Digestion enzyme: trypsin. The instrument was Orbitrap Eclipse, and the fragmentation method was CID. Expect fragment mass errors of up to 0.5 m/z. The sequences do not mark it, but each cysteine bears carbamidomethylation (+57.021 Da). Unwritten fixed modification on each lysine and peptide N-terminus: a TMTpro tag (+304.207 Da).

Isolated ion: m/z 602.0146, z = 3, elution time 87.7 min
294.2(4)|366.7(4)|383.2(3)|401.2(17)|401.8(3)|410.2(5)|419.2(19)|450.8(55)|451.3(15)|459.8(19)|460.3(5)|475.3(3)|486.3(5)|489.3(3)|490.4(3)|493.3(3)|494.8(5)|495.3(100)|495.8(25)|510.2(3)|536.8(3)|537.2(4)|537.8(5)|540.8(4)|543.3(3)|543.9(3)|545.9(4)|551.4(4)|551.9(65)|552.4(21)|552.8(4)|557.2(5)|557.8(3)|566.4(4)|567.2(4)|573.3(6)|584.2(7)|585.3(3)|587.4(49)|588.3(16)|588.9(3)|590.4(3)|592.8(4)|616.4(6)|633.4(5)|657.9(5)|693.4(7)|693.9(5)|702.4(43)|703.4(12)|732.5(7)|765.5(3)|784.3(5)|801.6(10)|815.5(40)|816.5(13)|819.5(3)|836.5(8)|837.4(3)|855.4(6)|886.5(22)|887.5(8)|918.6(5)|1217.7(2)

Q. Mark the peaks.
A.
mz,ion
419.2,y3 +PFR
587.4,y5 +PA
294.2,y5^2
702.4,y6 +D
886.5,y8 +AI
493.3,y9^2 +V
536.8,y10^2 +S
475.3,b2 +GL
633.4,b4 +SA
732.5,b5 +V
819.5,b6 +S
918.6,b7 +V
459.8,b7^2
495.3,b8^2 +A
551.9,b9^2 +I
1217.7,b10 +D
657.9,b11^2 +P
693.4,b12^2 +A
401.2,y3-18
801.6,b6-18
450.8,b7-18^2
815.5,y7 or b14^2
588.3,y5+i
703.4,y6+i
887.5,y8+i

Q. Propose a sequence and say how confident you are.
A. GLSAVSVAIDPAPFR [99%]

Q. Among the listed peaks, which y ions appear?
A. y3, y5, y6, y8, y9 and y10.

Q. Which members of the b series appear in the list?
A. b2, b4, b5, b6, b7, b8, b9, b10, b11 and b12.

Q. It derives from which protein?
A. AB hydrolase-1 domain-containing protein (KY5_7690c, A0A291QMC4), residues 111 to 125.